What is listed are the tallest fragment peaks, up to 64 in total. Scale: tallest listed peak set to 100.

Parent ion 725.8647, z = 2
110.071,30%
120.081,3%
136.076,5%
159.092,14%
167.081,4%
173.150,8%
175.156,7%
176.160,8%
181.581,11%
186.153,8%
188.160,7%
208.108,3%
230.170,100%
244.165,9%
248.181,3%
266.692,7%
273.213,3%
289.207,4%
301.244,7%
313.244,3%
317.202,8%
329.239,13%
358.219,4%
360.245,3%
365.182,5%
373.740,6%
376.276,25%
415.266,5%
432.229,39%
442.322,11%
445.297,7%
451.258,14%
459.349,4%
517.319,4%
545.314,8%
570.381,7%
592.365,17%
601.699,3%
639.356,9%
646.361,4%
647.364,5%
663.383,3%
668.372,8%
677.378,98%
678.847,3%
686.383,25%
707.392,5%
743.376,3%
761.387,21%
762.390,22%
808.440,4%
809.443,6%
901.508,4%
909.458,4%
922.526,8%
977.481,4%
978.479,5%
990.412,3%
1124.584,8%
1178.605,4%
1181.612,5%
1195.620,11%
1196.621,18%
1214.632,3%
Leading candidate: [TMT6plex]-SDLTDFS[Phospho]K[TMT6plex] 0.99
Precursor error: -0.7 ppm
Share of listed intensity explained: 36%
Bonds covered: 6 of 7
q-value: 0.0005
Observed mass: 1449.715 Da
Order not fixed by the main ion series: F6-S7
Peak assignments: y1 376.276 | b1 317.202 | b2 432.229 | b3 545.314 | b4 646.361 | b5 761.387 | y2-H3PO4 445.297 | y3-H3PO4 592.365 | y4-H3PO4 707.392 | y5-H3PO4 808.440 | b5-H2O 743.376 | b7-H3PO4 977.481 | a1 289.207 | a3 517.319 | imm(F) 120.081 | intact tag 230.170 | b7-H3PO4 isotope 978.479

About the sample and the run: Sample: Plasmodium falciparum 3D7. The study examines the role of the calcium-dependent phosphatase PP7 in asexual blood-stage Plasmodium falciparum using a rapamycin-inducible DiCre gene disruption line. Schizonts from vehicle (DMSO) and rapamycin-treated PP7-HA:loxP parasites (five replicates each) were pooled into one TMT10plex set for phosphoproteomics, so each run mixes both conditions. Recorded for this sample: strain: 3D7 DiCre PP7-HA:loxP; material: schizonts (saponin-lysed parasite pellet); medium: RPMI 1640 with Albumax II in human erythrocytes; extract: SMOAC phosphopeptide enrichment, basic reversed-phase fractionation; tmt channels: vehicle (DMSO) vs rapamycin-induced PP7 disruption, 5 each; fraction: fraction 4. Enzymatic digestion was performed using trypsin. Fragment spectra were generated by HCD and measured on Orbitrap Eclipse.